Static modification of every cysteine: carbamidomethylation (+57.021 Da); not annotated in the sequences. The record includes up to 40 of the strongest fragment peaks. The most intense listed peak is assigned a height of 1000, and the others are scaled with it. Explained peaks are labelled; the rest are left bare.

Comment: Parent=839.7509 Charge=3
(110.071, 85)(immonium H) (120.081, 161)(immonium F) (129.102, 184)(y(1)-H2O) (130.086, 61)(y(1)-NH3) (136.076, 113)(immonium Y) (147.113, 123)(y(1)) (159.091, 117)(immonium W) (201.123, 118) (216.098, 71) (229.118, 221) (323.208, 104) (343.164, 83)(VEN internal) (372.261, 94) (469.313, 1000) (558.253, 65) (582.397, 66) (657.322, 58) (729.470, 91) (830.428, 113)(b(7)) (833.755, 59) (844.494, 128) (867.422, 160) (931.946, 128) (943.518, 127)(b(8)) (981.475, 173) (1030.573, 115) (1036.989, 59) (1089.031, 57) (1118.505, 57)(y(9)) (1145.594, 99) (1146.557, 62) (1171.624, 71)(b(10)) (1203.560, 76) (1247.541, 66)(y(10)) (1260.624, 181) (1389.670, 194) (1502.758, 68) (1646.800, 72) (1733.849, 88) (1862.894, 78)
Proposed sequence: GRLYPWGIVEVENQAHCDFVK - 0.90
Modifications: only the fixed ones
Molecular formula: C114H169N31O32S
Calculated monoisotopic mass: 2516.2271 Da
Mass error: +1.5 ppm
Explained intensity: 27%
Bond coverage: 6 of 20
Neutral mass: 2516.231 Da
Residues the ladder does not order: G1-G7, V9-E10, N13-V20

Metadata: Organisms in this study: Homo sapiens and Mus musculus. Sample conditions: strain: C57BL/6; material: cerebellum; genotype: Sacs knockout; extract: whole tissue lysate (8 M urea); method: Orbitrap Exploris 480. Proteolysis: trypsin. Spectra were acquired by HCD fragmentation.